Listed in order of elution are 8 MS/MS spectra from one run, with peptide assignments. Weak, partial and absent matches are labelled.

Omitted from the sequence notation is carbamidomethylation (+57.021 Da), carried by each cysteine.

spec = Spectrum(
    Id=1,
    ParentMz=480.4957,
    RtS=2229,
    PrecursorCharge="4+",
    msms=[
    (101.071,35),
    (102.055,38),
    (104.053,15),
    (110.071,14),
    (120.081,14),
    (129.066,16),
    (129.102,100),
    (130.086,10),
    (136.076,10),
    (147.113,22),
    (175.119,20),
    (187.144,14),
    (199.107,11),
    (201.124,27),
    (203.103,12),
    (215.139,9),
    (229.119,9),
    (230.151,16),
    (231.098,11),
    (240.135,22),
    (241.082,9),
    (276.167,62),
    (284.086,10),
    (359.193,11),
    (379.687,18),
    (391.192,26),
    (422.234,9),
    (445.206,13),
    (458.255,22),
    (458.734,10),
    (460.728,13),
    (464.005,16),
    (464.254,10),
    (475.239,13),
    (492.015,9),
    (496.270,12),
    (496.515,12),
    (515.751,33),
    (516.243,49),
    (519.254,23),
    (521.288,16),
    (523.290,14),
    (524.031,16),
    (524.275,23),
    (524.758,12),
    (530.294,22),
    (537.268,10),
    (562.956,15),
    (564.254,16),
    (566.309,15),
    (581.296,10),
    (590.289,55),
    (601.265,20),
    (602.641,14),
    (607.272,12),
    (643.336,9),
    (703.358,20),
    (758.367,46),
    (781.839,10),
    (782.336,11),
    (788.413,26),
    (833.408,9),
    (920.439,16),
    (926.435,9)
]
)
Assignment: unassigned

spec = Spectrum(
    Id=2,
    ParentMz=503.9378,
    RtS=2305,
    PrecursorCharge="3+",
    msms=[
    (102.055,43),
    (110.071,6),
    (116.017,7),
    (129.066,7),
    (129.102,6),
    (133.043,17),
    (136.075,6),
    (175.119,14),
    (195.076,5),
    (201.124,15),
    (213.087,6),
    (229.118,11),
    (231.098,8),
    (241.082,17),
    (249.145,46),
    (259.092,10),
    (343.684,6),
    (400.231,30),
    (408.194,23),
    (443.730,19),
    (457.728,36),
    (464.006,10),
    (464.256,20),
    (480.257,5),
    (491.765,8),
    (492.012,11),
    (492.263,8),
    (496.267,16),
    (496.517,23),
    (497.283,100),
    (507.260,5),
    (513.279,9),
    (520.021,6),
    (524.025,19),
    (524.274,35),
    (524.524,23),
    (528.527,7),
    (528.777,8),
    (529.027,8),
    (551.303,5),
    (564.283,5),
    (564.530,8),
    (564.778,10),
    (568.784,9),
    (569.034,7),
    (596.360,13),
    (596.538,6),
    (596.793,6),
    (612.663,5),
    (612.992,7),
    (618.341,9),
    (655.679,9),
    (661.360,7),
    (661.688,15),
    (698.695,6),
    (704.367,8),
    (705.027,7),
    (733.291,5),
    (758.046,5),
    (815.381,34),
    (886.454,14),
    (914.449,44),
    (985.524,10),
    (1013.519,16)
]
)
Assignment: THRYEAGVVPPGAR
Confidence: 0.90
Modified residues: none | Calculated monoisotopic mass: 1508.7848 Da | Share of listed intensity explained: 47% | Cleavage: one end was not made by the enzyme
What each peak is: 175.119 [y1] | 400.231 [y4] | 497.283 [y5] | 249.145 [y5(2+)] | 815.381 [b7] | 408.194 [b7(2+)] | 914.449 [b8] | 457.728 [b8(2+)] | 1013.519 [b9] | 507.260 [b9(2+)] | 480.257 [y5-NH3] | 886.454 [a8] | 985.524 [a9] | 129.066 [AG internal] | 102.055 [Imm-E] | 110.071 [Imm-H] | 136.075 [Imm-Y]

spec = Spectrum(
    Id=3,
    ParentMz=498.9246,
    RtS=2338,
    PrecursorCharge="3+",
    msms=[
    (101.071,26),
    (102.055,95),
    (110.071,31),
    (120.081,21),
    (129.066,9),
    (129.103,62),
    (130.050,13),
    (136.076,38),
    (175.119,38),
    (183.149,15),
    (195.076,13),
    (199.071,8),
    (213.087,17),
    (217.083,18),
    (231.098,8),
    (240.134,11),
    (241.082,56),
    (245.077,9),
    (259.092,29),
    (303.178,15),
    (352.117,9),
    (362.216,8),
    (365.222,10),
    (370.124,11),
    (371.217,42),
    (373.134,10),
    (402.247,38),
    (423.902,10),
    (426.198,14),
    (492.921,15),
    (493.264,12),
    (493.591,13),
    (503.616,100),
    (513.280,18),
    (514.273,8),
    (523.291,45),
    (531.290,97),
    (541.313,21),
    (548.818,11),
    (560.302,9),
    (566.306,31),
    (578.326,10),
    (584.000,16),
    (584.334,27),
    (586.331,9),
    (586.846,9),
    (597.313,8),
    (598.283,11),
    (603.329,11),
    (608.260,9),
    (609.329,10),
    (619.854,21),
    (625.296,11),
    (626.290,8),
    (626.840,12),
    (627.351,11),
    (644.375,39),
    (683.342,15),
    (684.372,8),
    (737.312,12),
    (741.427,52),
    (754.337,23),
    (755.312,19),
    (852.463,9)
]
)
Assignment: QKQEEE(-18.01)PLEVQR
Confidence: 0.40
Could also be: QKQEE(-18.01)EPLEVQR (prob. 0.30); QKQE(-18.01)EEPLEVQR (prob. 0.20)
What each peak is (best match): 175.119 [y1] | 303.178 [y2] | 402.247 [y3] | 531.290 [y4] | 644.375 [y5] | 741.427 [y6] | 371.217 [y6(2+)] | 852.463 [y7] | 754.337 [b6] | 426.198 [b7(2+)] | 513.280 [y4-H2O] | 627.351 [y5-NH3] | 362.216 [y6-H2O(2+)] | 240.134 [b2-NH3] | 120.081 [b2-H2O(2+)] | 625.296 [b5-H2O] | 737.312 [b6-NH3] | 101.071 [a1] | 492.921 [prec-H2O(3+)] | 352.117 [EEE(-18.01)-H2O internal] | 370.124 [EEE(-18.01) internal] | 102.055 [Imm-E]

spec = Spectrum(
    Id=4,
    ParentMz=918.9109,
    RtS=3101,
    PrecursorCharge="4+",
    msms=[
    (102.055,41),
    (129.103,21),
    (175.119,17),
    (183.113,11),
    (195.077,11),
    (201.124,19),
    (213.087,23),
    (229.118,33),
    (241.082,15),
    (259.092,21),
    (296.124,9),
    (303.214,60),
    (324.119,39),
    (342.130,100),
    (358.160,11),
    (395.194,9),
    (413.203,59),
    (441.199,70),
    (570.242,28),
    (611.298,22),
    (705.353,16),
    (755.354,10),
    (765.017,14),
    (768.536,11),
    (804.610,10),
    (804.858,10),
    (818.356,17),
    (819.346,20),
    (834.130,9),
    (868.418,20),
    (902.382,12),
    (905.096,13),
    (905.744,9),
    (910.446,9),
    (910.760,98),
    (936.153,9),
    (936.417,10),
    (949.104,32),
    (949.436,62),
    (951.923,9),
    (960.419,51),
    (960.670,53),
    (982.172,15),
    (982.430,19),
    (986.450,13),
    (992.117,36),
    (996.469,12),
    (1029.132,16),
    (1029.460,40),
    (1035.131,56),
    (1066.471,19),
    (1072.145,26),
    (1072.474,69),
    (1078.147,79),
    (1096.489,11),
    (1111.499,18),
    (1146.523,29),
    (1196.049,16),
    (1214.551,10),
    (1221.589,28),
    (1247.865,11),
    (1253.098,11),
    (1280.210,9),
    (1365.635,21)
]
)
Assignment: ET(-18.01)EVEEEDPELVTCKHQCQQPQQYTEGDKR
Confidence: 0.50
Could also be: E(-18.01)TEVEEEDPELVTCKHQCQQPQQYTEGDKR (prob. 0.20); ETE(-18.01)VEEEDPELVTCKHQCQQPQQYTEGDKR (prob. 0.05)
What each peak is (best match): 175.119 [y1] | 303.214 [y2] | 705.353 [y6] | 868.418 [y7] | 996.469 [y8] | 1221.589 [y10] | 611.298 [y10(2+)] | 951.923 [y15(2+)] | 1146.523 [y18(2+)] | 1196.049 [y19(2+)] | 1365.635 [y22(2+)] | 910.760 [y22(3+)] | 949.104 [y23(3+)] | 992.117 [y24(3+)] | 1035.131 [y25(3+)] | 1078.147 [y26(3+)] | 213.087 [b2] | 342.130 [b3] | 441.199 [b4] | 570.242 [b5] | 195.077 [b2-H2O] | 324.119 [b3-H2O] | 102.055 [a1] | 413.203 [a4] | 183.113 [VT-H2O internal] | 201.124 [VT internal] | 229.118 [EV internal] | 241.082 [EE-H2O internal] | 259.092 [EE internal] | 358.160 [EVE internal] | 949.436 [y23(3+) iso1]

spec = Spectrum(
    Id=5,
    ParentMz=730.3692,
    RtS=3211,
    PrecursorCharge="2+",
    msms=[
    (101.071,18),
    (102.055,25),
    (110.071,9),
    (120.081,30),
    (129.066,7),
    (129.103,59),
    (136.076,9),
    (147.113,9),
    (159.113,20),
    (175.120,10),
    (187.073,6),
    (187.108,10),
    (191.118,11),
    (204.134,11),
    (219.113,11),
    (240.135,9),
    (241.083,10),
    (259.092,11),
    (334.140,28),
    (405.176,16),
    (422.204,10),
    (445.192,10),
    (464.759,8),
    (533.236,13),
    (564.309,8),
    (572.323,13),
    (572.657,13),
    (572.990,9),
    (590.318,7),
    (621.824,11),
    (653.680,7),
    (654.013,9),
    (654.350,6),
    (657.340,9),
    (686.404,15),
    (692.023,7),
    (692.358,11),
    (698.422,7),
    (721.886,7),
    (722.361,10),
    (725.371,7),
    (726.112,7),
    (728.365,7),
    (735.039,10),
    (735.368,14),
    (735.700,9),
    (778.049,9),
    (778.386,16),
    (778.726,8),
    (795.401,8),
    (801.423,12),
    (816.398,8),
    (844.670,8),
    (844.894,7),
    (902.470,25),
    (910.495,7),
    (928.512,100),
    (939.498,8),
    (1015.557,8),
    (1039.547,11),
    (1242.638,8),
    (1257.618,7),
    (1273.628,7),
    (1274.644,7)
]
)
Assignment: SVEEITQQQLER
Confidence: 0.65
What each peak is: 175.120 [y1] | 801.423 [y6] | 902.470 [y7] | 1015.557 [y8] | 1273.628 [y10] | 187.108 [b2] | 445.192 [b4] | 159.113 [a2] | 101.071 [Imm-Q] | 102.055 [Imm-E]

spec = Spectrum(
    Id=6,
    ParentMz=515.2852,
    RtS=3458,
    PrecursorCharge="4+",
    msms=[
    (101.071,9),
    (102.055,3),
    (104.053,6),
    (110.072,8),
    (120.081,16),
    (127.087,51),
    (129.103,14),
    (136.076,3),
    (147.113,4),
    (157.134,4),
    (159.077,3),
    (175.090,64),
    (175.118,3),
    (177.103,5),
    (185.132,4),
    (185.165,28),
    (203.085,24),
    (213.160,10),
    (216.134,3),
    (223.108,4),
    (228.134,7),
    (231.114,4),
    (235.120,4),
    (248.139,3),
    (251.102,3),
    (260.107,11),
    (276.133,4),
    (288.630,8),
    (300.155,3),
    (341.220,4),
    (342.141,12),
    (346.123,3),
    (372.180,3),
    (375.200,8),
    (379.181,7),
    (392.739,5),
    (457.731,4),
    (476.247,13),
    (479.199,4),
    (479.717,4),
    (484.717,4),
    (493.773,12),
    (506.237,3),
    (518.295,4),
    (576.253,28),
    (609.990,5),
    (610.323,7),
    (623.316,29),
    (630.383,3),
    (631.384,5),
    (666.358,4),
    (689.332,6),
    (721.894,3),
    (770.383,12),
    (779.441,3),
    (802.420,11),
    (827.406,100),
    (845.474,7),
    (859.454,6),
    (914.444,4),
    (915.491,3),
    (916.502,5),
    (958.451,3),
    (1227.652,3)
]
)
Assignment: IVQFQSKPNTILLPHHAD
Confidence: 0.99
Modified residues: none | Calculated monoisotopic mass: 2057.1058 Da | Share of listed intensity explained: 26% | Cleavage: one end was not made by the enzyme
What each peak is: 342.141 [y3] | 479.199 [y4] | 576.253 [y5] | 288.630 [y5(2+)] | 689.332 [y6] | 802.420 [y7] | 1227.652 [y11] | 721.894 [y13(2+)] | 859.454 [y15(2+)] | 213.160 [b2] | 341.220 [b3] | 185.165 [a2] | 372.180 [PHH internal] | 375.200 [VQF internal] | 101.071 [Imm-Q] | 110.072 [Imm-H] | 120.081 [Imm-F]

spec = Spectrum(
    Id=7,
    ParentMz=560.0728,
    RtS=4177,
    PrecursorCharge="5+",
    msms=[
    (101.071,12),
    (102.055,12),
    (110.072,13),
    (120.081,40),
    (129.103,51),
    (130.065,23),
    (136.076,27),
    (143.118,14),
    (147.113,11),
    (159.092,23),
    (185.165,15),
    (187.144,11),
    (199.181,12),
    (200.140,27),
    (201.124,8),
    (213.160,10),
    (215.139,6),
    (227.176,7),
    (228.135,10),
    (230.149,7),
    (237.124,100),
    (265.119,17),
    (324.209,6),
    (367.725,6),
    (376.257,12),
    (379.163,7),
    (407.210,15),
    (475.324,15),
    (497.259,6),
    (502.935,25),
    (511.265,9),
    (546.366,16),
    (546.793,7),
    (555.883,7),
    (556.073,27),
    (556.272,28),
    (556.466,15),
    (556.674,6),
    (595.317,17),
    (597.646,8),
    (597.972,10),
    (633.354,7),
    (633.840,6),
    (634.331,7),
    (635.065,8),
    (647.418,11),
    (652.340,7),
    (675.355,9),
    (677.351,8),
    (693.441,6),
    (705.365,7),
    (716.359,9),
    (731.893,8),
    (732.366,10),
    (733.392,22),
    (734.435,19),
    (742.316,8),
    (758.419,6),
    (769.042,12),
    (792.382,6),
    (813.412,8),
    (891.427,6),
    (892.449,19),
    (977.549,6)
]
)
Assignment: TYNIFDHDPDFKNPN(+0.98)GWSTAVTKK
Confidence: 0.98
Modified residues: deamidation on N15 | Calculated monoisotopic mass: 2795.3191 Da | Share of listed intensity explained: 55%
What each peak is: 147.113 [y1] | 376.257 [y3] | 475.324 [y4] | 546.366 [y5] | 647.418 [y6] | 324.209 [y6(2+)] | 734.435 [y7] | 367.725 [y7(2+)] | 977.549 [y9] | 546.793 [y10(2+)] | 595.317 [y11(2+)] | 652.340 [y12(2+)] | 597.646 [y16(3+)] | 769.042 [y20(3+)] | 265.119 [b2] | 379.163 [b3] | 129.103 [y1-H2O] | 237.124 [a2] | 556.466 [prec-H2O(5+)] | 556.674 [prec-NH3(5+)] | 200.140 [NI-CO internal] | 201.124 [VT internal] | 228.135 [NI internal] | 230.149 [TK internal] | 110.072 [Imm-H] | 120.081 [Imm-F] | 136.076 [Imm-Y] | 159.092 [Imm-W]

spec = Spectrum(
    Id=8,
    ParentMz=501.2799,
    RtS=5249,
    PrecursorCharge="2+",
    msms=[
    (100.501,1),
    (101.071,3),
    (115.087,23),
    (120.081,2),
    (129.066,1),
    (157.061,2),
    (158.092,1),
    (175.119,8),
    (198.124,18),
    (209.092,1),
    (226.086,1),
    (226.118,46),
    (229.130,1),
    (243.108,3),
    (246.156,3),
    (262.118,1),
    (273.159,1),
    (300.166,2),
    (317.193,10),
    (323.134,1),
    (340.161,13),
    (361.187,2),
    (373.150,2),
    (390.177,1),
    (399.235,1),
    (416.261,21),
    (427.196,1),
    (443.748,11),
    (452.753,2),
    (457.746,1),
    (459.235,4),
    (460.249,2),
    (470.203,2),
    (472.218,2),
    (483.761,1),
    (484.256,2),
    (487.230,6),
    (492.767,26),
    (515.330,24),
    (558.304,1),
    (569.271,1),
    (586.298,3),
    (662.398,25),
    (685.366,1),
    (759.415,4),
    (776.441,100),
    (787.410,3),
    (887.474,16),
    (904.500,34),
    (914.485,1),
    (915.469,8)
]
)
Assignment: PQNFVVAAR
Confidence: 0.99
Modified residues: none | Calculated monoisotopic mass: 1000.5454 Da | Share of listed intensity explained: 86% | Cleavage: one end was not made by the enzyme
What each peak is: 175.119 [y1] | 246.156 [y2] | 317.193 [y3] | 416.261 [y4] | 515.330 [y5] | 662.398 [y6] | 776.441 [y7] | 904.500 [y8] | 452.753 [y8(2+)] | 226.118 [b2] | 340.161 [b3] | 487.230 [b4] | 586.298 [b5] | 685.366 [b6] | 158.092 [y1-NH3] | 229.130 [y2-NH3] | 300.166 [y3-NH3] | 399.235 [y4-NH3] | 759.415 [y7-NH3] | 887.474 [y8-NH3] | 209.092 [b2-NH3] | 323.134 [b3-NH3] | 470.203 [b4-NH3] | 569.271 [b5-NH3] | 198.124 [a2] | 459.235 [a4] | 558.304 [a5] | 492.767 [prec-NH3(2+)] | 243.108 [QN internal] | 262.118 [NF internal] | 361.187 [NFV internal] | 390.177 [QNF internal] | 101.071 [Imm-Q] | 120.081 [Imm-F]

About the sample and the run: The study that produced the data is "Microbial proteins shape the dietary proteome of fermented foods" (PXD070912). Bead-beating lysis in 5% SDS, S-Trap digestion with trypsin, 1 µg peptides on 75 cm PepMap C18 nanoLC, 140 min gradient, Orbitrap Exploris 480 DDA top-15. Recorded for this sample: material: tempeh; extract: SDS lysate, S-Trap tryptic peptides. The digest was prepared with trypsin. The measurements used Orbitrap Exploris 480 as the mass spectrometer and HCD for fragmentation.